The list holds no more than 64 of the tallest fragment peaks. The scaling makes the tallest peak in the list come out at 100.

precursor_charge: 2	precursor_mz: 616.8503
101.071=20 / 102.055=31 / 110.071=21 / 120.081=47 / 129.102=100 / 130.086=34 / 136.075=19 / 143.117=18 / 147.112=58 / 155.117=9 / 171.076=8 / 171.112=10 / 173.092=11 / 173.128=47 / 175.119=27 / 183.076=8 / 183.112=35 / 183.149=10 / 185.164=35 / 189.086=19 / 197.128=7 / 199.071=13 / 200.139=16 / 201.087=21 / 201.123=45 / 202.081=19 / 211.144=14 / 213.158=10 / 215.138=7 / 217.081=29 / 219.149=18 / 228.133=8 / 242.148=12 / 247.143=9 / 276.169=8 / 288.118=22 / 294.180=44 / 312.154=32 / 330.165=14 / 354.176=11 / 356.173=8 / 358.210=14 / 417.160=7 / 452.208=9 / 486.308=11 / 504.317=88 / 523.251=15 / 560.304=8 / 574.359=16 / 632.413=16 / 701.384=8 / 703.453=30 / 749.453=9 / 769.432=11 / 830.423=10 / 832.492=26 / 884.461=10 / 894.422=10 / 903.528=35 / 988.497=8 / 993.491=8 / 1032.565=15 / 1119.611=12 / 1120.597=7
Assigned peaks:
129.10  y1-18
504.32  y4
147.11  y1
120.08  Imm-F
173.13  a2
201.12  b2
294.18  y2
903.53  y8
183.11  b2-18
130.09  y1-17
312.15  b3-18
102.06  Imm-E
703.45  y6
217.08  internal-SE
832.49  y7
288.12  internal-SEA
201.09  internal-EA
189.09  internal-SE-28
200.14  internal-AK
632.41  y5
1032.57  y9
358.21  internal-PIF
330.17  b3
211.14  internal-PI
199.07  internal-SE-18
1119.61  y10
486.31  y4-18
173.09  internal-EA-28
183.15  internal-PI-28
560.30  y10^2
276.17  y2-18
183.08  internal-EA-18
417.16  internal-SEAE
First choice: LSEAEAKPIFK
Estimated probability: 99%
Alternatives: none found
Modifications: none | Molecular formula: C57H93N13O17 | Precursor error: +3.9 ppm | Explained intensity: 70% | Bonds covered: 9 of 10 | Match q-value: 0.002 | From protein: Protein kinase domain-containing protein (PCOR1329_LOCUS59498, A0ABN9VMV3) | Residues whose order the peaks leave open: P8-I9

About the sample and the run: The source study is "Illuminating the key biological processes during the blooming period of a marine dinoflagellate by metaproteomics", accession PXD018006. The sample was prepared from Prorocentrum donghaiense. Conditions of this sample: material: cells (field phytoplankton); setting: coastal sea, dinoflagellate bloom area; extract: tryptic peptides, high-pH reversed-phase fraction. The proteins had been digested by trypsin. Setup: Q Exactive HF, HCD.